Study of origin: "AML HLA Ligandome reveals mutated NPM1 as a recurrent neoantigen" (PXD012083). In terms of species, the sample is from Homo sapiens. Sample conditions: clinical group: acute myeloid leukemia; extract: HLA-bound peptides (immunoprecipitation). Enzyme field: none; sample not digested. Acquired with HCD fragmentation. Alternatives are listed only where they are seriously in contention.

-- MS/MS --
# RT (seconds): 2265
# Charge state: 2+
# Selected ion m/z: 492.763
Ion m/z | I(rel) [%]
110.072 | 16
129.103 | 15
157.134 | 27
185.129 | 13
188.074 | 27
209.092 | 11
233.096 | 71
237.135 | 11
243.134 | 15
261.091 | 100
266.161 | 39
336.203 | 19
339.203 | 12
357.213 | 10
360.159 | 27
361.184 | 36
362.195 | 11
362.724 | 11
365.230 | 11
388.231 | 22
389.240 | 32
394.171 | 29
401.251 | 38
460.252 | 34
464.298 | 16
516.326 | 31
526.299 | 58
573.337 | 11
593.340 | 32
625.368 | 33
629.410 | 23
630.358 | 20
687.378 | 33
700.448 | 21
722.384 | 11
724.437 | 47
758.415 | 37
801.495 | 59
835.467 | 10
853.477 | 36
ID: MEVVHKEL
Estimated confidence: 99%
Close rivals: nothing close
Molecular formula: C43H73N11O13S | Bond coverage: 5 of 7 | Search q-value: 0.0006 | Protein: Protein downstream neighbor of Son (DONSON, Q9NYP3) | Position in protein: 521-528 | Residues the ladder does not order: K6-L8
Fragment annotation: 261.091 [b2+]; 233.096 [a2+]; 526.299 [y4+]; 724.437 [y6+]; 266.161 [internal HK]; 853.477 [y7+]; 625.368 [y5+]; 389.240 [y3+]; 360.159 [b3+]; 336.203 [internal VVH]; 464.298 [internal VVHK]; 110.072 [immonium H]; 243.134 [y2-H2O+]; 362.724 [y6++]; 365.230 [internal VHK]; 237.135 [internal VH]; 835.467 [y7-H2O+]